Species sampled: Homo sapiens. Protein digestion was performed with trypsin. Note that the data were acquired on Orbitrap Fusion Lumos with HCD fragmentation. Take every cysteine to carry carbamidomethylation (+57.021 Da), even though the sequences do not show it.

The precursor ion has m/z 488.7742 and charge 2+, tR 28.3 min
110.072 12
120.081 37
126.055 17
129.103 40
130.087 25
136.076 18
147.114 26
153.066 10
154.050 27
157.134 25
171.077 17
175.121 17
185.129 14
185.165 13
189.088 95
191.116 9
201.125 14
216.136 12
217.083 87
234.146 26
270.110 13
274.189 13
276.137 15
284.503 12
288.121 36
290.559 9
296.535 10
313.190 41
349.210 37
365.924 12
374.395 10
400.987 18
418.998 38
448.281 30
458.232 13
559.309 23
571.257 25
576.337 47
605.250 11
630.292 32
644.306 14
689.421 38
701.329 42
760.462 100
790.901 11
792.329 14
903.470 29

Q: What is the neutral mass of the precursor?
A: Result 975.534 Da; calc: (m/z − 1.00728) × 2.

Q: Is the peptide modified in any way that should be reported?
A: None to report.

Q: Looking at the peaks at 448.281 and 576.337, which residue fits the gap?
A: The spacing comes out at 128.056. That corresponds to glutamine (Q), residue mass 128.059.

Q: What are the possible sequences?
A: SEAIQVTTK
Confidence in the match: almost certain
Other possibilities: n/a

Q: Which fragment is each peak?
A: y1-18 (129.103), y1-17 (130.087), y1 (147.114), internal AI-28 (157.134), internal AI (185.129), a2 (189.088), internal VT (201.125), b2 (217.083), b3-18 (270.110), b3 (288.121), internal AIQ (313.190), y3 (349.210), y4 (448.281), y5-17 (559.309), y5 (576.337), y6 (689.421), y7 (760.462)

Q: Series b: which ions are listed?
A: b2 and b3.

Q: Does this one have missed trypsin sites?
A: There are none.